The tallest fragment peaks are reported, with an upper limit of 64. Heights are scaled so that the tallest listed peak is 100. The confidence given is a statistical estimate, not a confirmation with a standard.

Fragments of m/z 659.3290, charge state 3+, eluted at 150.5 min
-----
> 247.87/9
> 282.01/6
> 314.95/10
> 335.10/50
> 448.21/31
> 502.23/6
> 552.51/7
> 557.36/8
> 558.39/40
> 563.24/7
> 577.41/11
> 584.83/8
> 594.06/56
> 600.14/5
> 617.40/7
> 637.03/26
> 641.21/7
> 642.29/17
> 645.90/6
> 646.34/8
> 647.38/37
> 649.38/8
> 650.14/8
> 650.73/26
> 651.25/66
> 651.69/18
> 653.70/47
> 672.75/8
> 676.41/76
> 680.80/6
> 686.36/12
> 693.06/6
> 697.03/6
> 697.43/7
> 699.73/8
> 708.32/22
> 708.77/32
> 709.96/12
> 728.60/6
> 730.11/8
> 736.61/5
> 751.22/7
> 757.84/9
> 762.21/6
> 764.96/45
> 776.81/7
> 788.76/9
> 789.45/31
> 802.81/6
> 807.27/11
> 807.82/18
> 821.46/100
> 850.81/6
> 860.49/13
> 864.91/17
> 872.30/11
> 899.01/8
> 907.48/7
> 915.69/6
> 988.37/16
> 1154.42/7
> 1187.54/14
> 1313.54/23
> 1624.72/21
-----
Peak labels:
ion	m/z
y3	335.10
y4	448.21
y6	676.41
y7	789.45
y8	860.49
y11^2	645.90
b4	557.36
b5	686.36
b6	872.30
b8^2	558.39
b9	1187.54
b9^2	594.06
b10^2	651.25
b11^2	708.77
b12^2	764.96
b13^2	821.46
b14^2	864.91
b15^2	915.69
y11-H2O^2	637.03
y13-H2O^2	757.84
b10-NH3^2 or b10-H2O^2	642.29
b11-H2O^2 or b11-NH3^2	699.73
prec-H2O^3	653.70
Likeliest peptide: WKEIEWDEALDIISTK 99%
Chemical formula: C91H138N20O29
Mass error: -14.5 ppm
Explained intensity: 63%
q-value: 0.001
Protein: PadB1: phenylacetyl-CoA:acceptor oxidoreductase, subunit B (padB1, K0N2N7)
Precursor neutral mass: 1974.965 Da
Residues whose order the peaks leave open: W1-I4, D7-E8

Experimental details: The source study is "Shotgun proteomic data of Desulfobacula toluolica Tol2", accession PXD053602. The sample was sourced from Desulfobacula toluolica Tol2. Sample conditions: strain: Tol2; material: cells. Protease for the digest: trypsin. Measurements were performed with Bruker Daltonics amaZon series as the instrument. Fragment m/z values are accurate only to about 0.5.